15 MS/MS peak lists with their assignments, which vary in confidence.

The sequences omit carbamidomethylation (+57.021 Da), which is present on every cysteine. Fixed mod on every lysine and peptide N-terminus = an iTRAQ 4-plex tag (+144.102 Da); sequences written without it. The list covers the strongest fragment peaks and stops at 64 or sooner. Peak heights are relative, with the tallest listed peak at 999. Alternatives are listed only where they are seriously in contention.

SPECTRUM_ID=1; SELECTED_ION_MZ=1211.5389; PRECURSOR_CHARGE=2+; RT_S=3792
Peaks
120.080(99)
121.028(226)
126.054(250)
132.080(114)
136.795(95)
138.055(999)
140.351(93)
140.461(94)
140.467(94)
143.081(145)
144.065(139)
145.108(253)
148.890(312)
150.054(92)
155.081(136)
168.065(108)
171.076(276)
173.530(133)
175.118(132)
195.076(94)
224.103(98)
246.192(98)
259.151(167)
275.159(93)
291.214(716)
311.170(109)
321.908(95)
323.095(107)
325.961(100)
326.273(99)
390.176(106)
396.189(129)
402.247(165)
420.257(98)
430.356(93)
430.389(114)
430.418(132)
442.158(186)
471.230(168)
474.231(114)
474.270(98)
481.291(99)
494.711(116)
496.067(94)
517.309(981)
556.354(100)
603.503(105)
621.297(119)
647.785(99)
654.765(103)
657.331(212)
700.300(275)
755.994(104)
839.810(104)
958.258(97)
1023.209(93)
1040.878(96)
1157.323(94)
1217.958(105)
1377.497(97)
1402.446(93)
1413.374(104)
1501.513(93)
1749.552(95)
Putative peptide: NPDNDPQGPWCYTTDPEK
Posterior probability: 0.90
Mods: only the fixed ones
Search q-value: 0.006
Protein: Plasminogen (PLG, P00747)
Species: Homo sapiens
Annotation: 145.108 whole tag, 259.151 b1, 291.214 y1, 402.247 y2-H2O, 420.257 y2, 442.158 internal PDND, 471.230 b3, 517.309 y3, 700.300 b5

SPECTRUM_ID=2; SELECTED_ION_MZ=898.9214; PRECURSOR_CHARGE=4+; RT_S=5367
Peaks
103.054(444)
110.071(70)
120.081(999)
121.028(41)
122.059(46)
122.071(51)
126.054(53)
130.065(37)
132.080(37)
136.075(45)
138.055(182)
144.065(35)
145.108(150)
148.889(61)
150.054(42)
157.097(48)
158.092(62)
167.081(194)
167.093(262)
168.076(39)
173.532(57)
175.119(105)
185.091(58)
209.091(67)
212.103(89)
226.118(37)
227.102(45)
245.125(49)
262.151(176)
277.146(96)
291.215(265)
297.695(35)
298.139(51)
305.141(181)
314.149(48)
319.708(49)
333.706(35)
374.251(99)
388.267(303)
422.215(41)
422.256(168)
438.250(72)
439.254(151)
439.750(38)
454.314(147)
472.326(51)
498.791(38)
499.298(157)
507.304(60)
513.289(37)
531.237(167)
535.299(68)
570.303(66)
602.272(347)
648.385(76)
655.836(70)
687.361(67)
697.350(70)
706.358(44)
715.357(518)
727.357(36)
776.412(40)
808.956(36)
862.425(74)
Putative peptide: CPEALFQPCFLGMESCGIHETTFNSIMK
Posterior probability: 0.90
Mods: only the fixed ones
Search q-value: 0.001
Annotation: 110.071 H immonium, 120.081 F immonium, 145.108 whole tag, 209.091 internal PE-H2O, 226.118 internal QP, 227.102 internal PE, 277.146 a1, 291.215 y1, 298.139 internal PEA, 305.141 b1, 422.256 y2, 531.237 b3, 602.272 b4, 687.361 a5, 697.350 b5-H2O, 715.357 b5, 862.425 b6

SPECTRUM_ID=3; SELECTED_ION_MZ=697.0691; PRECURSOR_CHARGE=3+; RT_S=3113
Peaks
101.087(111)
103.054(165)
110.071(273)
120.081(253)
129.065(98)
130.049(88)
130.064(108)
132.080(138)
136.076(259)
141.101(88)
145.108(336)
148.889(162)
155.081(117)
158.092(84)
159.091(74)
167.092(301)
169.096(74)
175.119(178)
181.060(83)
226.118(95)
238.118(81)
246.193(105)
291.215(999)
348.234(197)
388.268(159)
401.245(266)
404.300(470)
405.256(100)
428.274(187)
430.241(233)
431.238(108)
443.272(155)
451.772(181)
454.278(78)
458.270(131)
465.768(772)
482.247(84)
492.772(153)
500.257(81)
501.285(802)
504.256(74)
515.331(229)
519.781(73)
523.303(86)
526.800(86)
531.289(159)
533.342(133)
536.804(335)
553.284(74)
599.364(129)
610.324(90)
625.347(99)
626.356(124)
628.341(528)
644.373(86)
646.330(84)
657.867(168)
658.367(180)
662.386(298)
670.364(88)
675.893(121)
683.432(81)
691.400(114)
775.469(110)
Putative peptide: QKQQEAALELEELK
Posterior probability: 0.99
Mods: only the fixed ones
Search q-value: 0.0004
Protein: Caldesmon (CALD1, Q05682)
Species: Homo sapiens
Annotation: 145.108 whole tag, 291.215 y1, 401.245 b4++, 404.300 y2, 465.768 b5++, 492.772 b6-NH3++, 501.285 b6++, 515.331 y3-H2O, 533.342 y3, 536.804 b7++, 644.373 y4-H2O, 657.867 b9++, 658.367 internal KQQE, 662.386 y4, 775.469 y5

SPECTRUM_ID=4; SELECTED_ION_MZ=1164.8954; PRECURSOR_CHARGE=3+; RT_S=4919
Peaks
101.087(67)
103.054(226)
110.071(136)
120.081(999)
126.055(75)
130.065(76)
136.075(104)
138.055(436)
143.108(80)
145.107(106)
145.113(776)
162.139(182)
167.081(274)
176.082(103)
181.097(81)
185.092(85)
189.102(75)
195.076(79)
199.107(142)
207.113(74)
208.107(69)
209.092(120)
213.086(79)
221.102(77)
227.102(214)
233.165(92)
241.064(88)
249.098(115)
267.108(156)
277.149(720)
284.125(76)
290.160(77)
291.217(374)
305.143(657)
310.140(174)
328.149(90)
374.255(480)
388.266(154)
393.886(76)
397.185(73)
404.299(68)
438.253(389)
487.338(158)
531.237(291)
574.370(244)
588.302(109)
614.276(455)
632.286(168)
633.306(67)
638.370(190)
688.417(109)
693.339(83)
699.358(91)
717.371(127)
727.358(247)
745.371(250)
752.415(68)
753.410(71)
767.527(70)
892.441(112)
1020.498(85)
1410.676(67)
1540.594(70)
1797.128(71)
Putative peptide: CPETLFQPSFIGMESAGIHETTYNSIM[Oxidation]K
Posterior probability: 0.90
Mods: oxidation on M27
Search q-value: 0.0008
Annotation: 110.071 H immonium, 120.081 F immonium, 136.075 Y immonium, 167.081 internal PS-H2O, 185.092 internal PS, 199.107 internal PE-CO, 209.092 internal PE-H2O, 227.102 internal PE, 249.098 internal HE-H2O, 267.108 internal HE, 277.149 a1, 291.217 y1, 305.143 b1, 374.255 y2-CH4SO, 438.253 y2, 487.338 y3-CH4SO, 531.237 b3, 574.370 y4-CH4SO, 588.302 internal PETLF, 614.276 b4-H2O, 632.286 b4, 633.306 internal PSFIGM, 638.370 y4, 688.417 y5-CH4SO, 717.371 a5, 727.358 b5-H2O, 745.371 b5, 752.415 y5, 892.441 b6, 1020.498 b7

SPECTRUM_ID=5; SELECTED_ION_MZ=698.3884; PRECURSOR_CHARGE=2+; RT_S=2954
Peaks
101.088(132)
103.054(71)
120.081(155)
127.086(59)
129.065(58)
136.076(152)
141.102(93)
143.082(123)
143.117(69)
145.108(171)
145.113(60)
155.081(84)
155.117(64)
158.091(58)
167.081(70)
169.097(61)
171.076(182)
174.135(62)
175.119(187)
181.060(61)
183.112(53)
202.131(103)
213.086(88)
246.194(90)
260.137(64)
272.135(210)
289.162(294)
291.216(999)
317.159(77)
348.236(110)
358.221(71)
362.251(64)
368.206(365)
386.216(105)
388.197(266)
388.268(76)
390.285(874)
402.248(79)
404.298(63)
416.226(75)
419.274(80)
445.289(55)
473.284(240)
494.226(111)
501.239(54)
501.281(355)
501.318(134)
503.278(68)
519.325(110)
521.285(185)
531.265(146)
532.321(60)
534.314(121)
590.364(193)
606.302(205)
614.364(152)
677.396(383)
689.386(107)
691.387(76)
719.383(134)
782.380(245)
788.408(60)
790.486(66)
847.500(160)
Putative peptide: GPSYGLSAEVK
Posterior probability: 0.99
Mods: only the fixed ones
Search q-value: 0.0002
Annotation: 136.076 Y immonium, 145.108 whole tag, 174.135 a1, 202.131 b1, 291.216 y1, 358.221 a3, 368.206 b3-H2O, 386.216 b3, 390.285 y2, 501.318 y3-H2O, 519.325 y3, 531.265 b4-H2O, 590.364 y4, 606.302 b5, 677.396 y5, 689.386 prec-H2O++, 691.387 a6, 719.383 b6, 788.408 b7-H2O, 790.486 y6, 847.500 y7

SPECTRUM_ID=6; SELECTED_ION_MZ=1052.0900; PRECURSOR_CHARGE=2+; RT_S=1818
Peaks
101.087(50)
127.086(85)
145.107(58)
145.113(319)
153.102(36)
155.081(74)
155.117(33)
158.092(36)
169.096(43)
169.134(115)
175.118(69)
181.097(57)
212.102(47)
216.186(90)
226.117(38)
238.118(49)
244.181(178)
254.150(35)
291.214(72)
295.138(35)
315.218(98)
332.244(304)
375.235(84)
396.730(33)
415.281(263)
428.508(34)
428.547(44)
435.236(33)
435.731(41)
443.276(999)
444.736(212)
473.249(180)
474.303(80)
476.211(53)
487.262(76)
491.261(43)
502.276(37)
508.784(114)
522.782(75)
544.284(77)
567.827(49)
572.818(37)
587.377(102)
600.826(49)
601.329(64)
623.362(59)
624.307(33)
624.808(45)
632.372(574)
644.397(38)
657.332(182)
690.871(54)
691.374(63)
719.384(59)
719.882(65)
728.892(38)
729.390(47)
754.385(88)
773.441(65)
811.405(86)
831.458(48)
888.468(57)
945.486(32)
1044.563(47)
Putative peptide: VAQPTITDNKDGTVTVR
Posterior probability: 0.90
Mods: only the fixed ones
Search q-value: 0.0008
Protein: Filamin-A (FLNA, P21333)
Species: Homo sapiens
Annotation: 158.092 y1-NH3, 175.118 y1, 216.186 a1, 226.117 internal QP, 244.181 b1, 315.218 b2, 375.235 y3, 415.281 a3, 443.276 b3, 474.303 y4, 502.276 internal DNK, 623.362 b5-H2O, 632.372 y6, 729.390 y7-H2O

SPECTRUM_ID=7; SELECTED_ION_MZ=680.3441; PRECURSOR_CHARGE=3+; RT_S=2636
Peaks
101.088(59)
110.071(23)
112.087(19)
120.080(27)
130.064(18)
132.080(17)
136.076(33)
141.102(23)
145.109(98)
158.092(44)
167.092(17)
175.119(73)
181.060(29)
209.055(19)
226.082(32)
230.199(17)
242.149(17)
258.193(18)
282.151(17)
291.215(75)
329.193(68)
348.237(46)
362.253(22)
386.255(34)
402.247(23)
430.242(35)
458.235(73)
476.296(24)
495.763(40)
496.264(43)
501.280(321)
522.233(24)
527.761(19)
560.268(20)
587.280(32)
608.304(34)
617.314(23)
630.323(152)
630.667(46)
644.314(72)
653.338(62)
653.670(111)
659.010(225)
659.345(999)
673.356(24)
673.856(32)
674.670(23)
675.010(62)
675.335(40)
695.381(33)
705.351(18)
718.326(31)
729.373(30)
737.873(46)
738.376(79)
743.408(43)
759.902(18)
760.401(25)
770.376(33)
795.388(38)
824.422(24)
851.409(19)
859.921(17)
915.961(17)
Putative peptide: LQDEIQNMKEEM[Oxidation]AR
Posterior probability: 0.85
Runners-up: LQDEIQNM[Oxidation]KEEMAR (0.15)
The site of the modification is ambiguous.
Mods: oxidation on M12
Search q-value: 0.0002
Protein: Vimentin (VIM, P08670)
Species: Homo sapiens
Annotation (top candidate): 112.087 R-NH3 immonium, 145.109 whole tag, 158.092 y1-NH3, 175.119 y1, 230.199 a1, 258.193 b1, 329.193 y3-CH4SO, 386.255 b2, 458.235 y4-CH4SO, 495.763 y7-CH4SO++, 496.264 y7-CH4SO++ M+1, 501.280 b3, 522.233 y4, 527.761 y7++, 587.280 y5-CH4SO, 630.323 b4, 659.010 prec-CH4SO+++, 673.356 y10-CH4SO++, 673.856 y10-CH4SO++ M+1, 674.670 prec-NH3+++, 705.351 y10++, 743.408 b5

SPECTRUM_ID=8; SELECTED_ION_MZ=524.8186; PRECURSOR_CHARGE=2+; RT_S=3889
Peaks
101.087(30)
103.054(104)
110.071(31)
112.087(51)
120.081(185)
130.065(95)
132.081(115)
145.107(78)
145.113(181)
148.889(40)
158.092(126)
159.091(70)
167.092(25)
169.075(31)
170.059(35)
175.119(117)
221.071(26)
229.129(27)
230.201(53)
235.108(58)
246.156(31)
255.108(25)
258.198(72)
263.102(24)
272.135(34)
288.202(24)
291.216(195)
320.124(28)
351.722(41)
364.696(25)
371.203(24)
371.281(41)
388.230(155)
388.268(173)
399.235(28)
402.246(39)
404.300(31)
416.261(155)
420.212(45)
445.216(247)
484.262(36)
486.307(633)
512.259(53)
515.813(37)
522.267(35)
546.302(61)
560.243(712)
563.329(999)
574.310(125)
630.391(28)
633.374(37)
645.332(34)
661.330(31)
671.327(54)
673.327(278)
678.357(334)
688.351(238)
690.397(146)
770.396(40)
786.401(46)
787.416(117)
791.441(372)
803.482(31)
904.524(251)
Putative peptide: LIDFGLAR
Posterior probability: 0.95
Mods: only the fixed ones
Annotation: 112.087 R-NH3 immonium, 120.081 F immonium, 158.092 y1-NH3, 175.119 y1, 229.129 y2-NH3, 230.201 a1, 235.108 internal DF-CO, 246.156 y2, 258.198 b1, 263.102 internal DF, 320.124 internal DFG, 371.281 b2, 399.235 y4-NH3, 416.261 y4, 486.307 b3, 515.813 prec-H2O++, 546.302 y5-NH3, 563.329 y5, 633.374 b4, 661.330 y6-NH3, 678.357 y6, 690.397 b5, 791.441 y7, 803.482 b6

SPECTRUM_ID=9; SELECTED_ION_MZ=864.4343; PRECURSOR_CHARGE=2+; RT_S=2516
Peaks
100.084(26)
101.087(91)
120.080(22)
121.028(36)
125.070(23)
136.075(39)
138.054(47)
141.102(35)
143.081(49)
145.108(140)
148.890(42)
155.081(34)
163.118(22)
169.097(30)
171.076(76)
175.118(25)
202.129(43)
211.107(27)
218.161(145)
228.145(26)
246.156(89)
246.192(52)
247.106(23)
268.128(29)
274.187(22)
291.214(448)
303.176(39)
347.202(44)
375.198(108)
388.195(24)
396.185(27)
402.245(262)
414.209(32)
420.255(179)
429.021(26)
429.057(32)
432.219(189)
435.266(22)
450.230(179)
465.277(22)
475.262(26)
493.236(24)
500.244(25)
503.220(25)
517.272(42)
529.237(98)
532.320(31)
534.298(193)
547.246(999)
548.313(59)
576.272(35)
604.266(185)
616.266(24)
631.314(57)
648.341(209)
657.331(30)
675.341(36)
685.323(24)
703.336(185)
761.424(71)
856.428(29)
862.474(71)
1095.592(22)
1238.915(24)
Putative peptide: TEGDGVYTLNNEK
Posterior probability: 0.99
Mods: only the fixed ones
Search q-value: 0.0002
Protein: Haptoglobin (HP, P00738)
Species: Homo sapiens
Annotation: 136.075 Y immonium, 145.108 whole tag, 218.161 a1, 246.156 b1, 274.187 y1-NH3, 291.214 y1, 347.202 a2, 375.198 b2, 402.245 y2-H2O, 414.209 b3-H2O, 420.255 y2, 432.219 b3, 517.272 y3-NH3, 529.237 b4-H2O, 534.298 y3, 547.246 b4, 576.272 a5, 604.266 b5, 631.314 y4-NH3, 648.341 y4, 675.341 a6, 685.323 b6-H2O, 703.336 b6, 761.424 y5, 862.474 y6

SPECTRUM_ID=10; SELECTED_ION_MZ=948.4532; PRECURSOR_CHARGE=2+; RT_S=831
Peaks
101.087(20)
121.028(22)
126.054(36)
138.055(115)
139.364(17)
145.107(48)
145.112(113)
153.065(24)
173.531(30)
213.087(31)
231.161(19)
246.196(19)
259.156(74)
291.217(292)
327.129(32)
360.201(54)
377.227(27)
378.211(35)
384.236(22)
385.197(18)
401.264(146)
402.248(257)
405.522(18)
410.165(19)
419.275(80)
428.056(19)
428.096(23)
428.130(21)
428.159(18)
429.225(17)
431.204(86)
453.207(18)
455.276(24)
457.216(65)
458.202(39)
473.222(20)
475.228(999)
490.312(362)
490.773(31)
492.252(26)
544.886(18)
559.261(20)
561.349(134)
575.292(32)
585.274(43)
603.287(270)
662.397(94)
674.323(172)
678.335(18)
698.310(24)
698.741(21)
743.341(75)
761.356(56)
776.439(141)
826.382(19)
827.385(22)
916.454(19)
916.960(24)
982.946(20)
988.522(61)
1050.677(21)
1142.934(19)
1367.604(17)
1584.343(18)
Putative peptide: NTDQASM[Oxidation]PDNTAAQK
Posterior probability: 0.99
Mods: oxidation on M7
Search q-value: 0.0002
Annotation: 213.087 internal PD, 231.161 a1, 259.156 b1, 291.217 y1, 327.129 internal PDN, 360.201 b2, 401.264 y2-H2O, 402.248 y2-NH3, 419.275 y2, 457.216 b3-H2O, 458.202 b3-NH3, 475.228 b3, 490.312 y3, 561.349 y4, 575.292 a4, 585.274 b4-H2O, 603.287 b4, 662.397 y5, 674.323 b5, 743.341 b6-H2O, 761.356 b6, 776.439 y6, 916.454 prec-CH4SO++, 916.960 prec-CH4SO++ M+1, 988.522 y8

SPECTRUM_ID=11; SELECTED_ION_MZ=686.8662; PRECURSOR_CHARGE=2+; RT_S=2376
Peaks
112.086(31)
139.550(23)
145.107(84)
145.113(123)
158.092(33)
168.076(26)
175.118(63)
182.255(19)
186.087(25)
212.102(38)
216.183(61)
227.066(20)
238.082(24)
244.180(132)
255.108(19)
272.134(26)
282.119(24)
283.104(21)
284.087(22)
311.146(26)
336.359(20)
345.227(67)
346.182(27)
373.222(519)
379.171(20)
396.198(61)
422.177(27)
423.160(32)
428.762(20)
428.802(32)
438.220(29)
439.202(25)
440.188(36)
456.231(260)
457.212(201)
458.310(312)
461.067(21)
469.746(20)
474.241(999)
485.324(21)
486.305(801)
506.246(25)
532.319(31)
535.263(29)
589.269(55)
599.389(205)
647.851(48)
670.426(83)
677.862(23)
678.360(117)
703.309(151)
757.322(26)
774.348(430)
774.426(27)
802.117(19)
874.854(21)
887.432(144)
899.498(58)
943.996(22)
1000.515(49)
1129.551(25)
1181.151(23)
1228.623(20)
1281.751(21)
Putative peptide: VEIIANDQGNR
Posterior probability: 0.70
Runners-up: VEILANDQGNR (0.30)
I/L variants: identical fragment masses.
Annotation (top candidate): 112.086 R-NH3 immonium, 158.092 y1-NH3, 175.118 y1, 186.087 internal AN, 216.183 a1, 244.180 b1, 272.134 y2-NH3, 345.227 a2, 346.182 y3, 373.222 b2, 456.231 y4-H2O, 457.212 y4-NH3, 458.310 a3, 474.241 y4, 486.305 b3, 589.269 y5, 599.389 b4, 670.426 b5, 677.862 prec-H2O++, 678.360 prec-NH3++, 703.309 y6, 757.322 y7-NH3, 774.348 y7, 887.432 y8, 899.498 b7, 1000.515 y9, 1129.551 y10

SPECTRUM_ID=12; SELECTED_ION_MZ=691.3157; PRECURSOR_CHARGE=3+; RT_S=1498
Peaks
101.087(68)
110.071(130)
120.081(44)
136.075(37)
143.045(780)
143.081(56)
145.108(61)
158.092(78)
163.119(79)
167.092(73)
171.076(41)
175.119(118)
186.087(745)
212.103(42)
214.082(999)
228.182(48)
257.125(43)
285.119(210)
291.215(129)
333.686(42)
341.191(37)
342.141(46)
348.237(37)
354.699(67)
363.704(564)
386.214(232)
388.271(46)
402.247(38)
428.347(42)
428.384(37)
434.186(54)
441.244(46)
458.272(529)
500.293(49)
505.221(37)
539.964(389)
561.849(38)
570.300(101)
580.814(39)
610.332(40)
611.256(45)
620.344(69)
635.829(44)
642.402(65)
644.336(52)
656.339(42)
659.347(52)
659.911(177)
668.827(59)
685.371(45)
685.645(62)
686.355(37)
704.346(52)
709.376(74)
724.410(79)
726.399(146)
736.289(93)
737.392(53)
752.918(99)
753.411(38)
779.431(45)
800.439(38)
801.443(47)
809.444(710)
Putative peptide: CEACAPGHFGDPSRPGGR
Posterior probability: 0.90
Mods: only the fixed ones
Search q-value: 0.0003
Protein: Laminin subunit beta-2 (LAMB2, P55268)
Species: Homo sapiens
Annotation: 110.071 H immonium, 120.081 F immonium, 145.108 whole tag, 158.092 y1-NH3, 175.119 y1, 212.103 internal PGG, 341.191 internal PSR, 354.699 y7-H2O++, 363.704 y7++, 386.214 y4, 434.186 b2, 505.221 b3, 611.256 internal PGHFGD, 668.827 y13++, 685.645 prec-NH3+++, 704.346 y14++, 709.376 y7-NH3, 726.399 y7, 736.289 b5

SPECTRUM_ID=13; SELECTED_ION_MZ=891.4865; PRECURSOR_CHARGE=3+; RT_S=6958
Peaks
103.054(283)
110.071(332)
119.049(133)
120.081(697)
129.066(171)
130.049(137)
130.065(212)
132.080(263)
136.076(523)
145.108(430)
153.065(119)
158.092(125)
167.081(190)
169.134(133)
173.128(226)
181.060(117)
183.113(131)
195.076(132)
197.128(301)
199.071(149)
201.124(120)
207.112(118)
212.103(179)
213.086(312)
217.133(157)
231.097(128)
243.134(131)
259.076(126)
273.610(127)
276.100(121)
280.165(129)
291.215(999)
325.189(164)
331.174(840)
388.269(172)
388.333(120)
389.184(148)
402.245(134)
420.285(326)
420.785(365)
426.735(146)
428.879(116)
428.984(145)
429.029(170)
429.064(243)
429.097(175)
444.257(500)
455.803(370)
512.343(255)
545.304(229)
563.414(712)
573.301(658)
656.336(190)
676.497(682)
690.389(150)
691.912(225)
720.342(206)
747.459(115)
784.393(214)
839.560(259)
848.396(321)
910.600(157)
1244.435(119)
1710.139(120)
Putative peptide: ADLEM[Oxidation]QIESLTEELAYLKK
Posterior probability: 0.99
Mods: oxidation on M5
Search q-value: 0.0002
Protein: Keratin, type I cytoskeletal 10 (KRT10, P13645)
Species: Homo sapiens
Annotation: 136.076 Y immonium, 145.108 whole tag, 173.128 internal SL-CO, 183.113 internal SL-H2O, 201.124 internal SL, 213.086 internal TE-H2O, 231.097 internal TE, 243.134 internal LE, 276.100 internal M[Oxidation]Q, 291.215 y1, 331.174 b2, 389.184 internal M[Oxidation]QI, 420.285 y4++, 444.257 b3, 455.803 y5++, 512.343 y6++, 545.304 a4, 563.414 y2, 573.301 b4, 656.336 b5-CH4SO, 676.497 y3, 691.912 y9++, 720.342 b5, 784.393 b6-CH4SO, 839.560 y4, 848.396 b6, 910.600 y5

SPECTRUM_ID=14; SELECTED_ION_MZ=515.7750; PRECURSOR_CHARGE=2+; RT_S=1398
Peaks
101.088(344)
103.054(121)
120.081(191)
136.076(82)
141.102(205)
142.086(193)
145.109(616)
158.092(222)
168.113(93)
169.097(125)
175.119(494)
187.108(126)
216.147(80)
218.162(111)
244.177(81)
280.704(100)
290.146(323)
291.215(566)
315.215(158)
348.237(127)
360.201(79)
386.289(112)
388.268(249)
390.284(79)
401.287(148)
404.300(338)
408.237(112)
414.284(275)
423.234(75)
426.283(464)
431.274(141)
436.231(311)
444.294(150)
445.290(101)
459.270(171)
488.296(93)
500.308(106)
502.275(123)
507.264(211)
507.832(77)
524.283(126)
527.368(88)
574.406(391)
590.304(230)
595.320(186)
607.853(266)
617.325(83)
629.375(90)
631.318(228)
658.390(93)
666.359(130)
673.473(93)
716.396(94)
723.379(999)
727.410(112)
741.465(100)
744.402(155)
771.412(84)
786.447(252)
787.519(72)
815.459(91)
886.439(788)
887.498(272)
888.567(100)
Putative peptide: YGAATFTR
Posterior probability: 0.99
Mods: only the fixed ones
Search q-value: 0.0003
Annotation: 120.081 F immonium, 136.076 Y immonium, 145.109 whole tag, 158.092 y1-NH3, 175.119 y1, 408.237 a3, 423.234 y3, 436.231 b3, 507.264 b4, 524.283 y4, 590.304 b5-H2O, 595.320 y5, 666.359 y6, 723.379 y7

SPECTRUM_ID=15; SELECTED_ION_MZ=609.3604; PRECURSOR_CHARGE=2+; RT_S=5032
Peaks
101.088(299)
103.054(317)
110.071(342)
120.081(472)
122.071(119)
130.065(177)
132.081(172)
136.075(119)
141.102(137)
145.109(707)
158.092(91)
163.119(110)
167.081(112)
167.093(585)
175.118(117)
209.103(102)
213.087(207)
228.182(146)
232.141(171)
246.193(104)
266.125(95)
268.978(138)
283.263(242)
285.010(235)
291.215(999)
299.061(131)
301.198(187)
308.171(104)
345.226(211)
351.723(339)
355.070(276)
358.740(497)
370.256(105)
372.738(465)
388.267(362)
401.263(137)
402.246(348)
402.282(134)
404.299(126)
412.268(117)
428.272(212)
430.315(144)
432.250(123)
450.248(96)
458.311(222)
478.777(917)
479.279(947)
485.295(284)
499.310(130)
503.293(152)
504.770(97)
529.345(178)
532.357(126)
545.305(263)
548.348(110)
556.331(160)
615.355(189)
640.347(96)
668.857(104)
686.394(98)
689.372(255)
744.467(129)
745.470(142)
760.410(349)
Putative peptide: SLLAWQSLR
Posterior probability: 0.90
Mods: only the fixed ones
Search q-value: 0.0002
Protein: Plectin (PLEC, Q15149)
Species: Homo sapiens
Annotation: 145.109 whole tag, 158.092 y1-NH3, 175.118 y1, 232.141 b1, 345.226 b2, 430.315 a3, 458.311 b3, 503.293 y4, 529.345 b4, 689.372 y5, 760.410 y6

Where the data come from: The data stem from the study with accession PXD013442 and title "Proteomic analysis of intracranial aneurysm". The specimen is from Homo sapiens. Experimental condition: material: brain vessel tissue; groups in itraq mix: control and three intracranial aneurysm subgroups (pooled). The digestion used trypsin. Acquired on LTQ Orbitrap with HCD.